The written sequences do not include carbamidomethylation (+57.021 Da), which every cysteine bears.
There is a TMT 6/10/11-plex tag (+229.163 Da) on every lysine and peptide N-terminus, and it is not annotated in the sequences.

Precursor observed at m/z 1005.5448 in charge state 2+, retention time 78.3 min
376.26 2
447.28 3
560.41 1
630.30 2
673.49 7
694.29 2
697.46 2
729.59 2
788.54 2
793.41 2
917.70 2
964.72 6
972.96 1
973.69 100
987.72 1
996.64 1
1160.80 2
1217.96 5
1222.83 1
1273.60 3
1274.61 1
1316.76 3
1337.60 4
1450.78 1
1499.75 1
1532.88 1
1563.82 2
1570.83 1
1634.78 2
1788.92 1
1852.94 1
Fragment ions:
- 376.26: y1
- 447.28: y2
- 560.41: y3
- 673.49: y4
- 788.54: y5
- 1316.76: y11
- 793.41: b5
- 1337.60: b11
- 1450.78: b12
- 1563.82: b13
- 1634.78: b14
Leading candidate: TM[Oxidation]SEVGGSVEDLIAK
Probability correct: 0.99
Modified residues: oxidation on M2
Molecular formula: C80[13C]8H150N18[15N]2O30S
Calculated mass: 2009.0757 Da
Precursor mass error: -0.3 ppm
Share of listed intensity explained: 17%
Bonds covered: 7 of 14
Source protein: Cathepsin D (CTSD, P07339)
Location: 35-49
Precursor neutral mass: 2009.075 Da

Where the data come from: The sample material stems from Homo sapiens. Recorded for this sample: material: bronchoalveolar lavage fluid supernatant; mixed groups: active TB pretreatment and end of treatment in one TMT set; extract: albumin and IgG depleted, C18 StageTip fractionated peptides; fraction: fraction 3. The peptides come from proteins digested with trypsin. Fragmentation: CID; instrument: Orbitrap Fusion Lumos. Low-resolution MS/MS; allow 0.5 m/z on fragment masses.